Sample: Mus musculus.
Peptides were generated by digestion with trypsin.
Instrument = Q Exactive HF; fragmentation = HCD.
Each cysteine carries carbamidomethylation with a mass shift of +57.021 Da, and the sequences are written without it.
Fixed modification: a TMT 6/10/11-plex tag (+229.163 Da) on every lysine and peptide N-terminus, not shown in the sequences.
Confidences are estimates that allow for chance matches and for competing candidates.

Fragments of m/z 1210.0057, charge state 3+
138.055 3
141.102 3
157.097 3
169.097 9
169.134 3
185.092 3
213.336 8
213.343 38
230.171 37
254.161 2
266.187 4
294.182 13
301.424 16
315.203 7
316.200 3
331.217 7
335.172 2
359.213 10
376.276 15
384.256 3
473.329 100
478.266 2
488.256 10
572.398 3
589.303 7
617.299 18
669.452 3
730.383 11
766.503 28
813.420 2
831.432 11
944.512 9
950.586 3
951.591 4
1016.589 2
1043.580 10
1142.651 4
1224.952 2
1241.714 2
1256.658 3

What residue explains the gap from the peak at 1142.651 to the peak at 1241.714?
For a gap of 99.063, the match is valine (V), with residue mass 99.068.

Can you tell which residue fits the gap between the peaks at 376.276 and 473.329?
The gap is 97.053, which matches proline (P), residue mass 97.053.

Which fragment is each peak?
y1 at 376.28, y2 at 473.33, y3 at 572.40, y4 at 669.45, y5 at 766.50, y7 at 950.59, b1 at 359.21, b2 at 488.26, b3 at 617.30, b4 at 730.38, b5 at 831.43, b6 at 944.51, b7 at 1043.58, b8 at 1142.65, b9 at 1241.71, b5-H2O at 813.42, a1 at 331.22, a3 at 589.30, internal AP-CO at 141.10, internal GV at 157.10, internal AP at 169.10, internal PS at 185.09, internal PR at 254.16, internal PPV at 294.18, internal PSPPV at 478.27, tag ion at 230.17, y7 iso1 at 951.59

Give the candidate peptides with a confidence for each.
EEELTLVVVPRPEGVGTESSTAPAPSPPVPK
Reliability: near certain, 99%
Competing matches: none close

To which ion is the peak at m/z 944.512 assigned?
You are looking at b6 at m/z 944.512, which corresponds to the first 6 residues (EEELTL), charge 1+.

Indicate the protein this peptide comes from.
Capping protein inhibiting regulator of actin like (Cracdl, E9Q3M9), residues 687 to 717.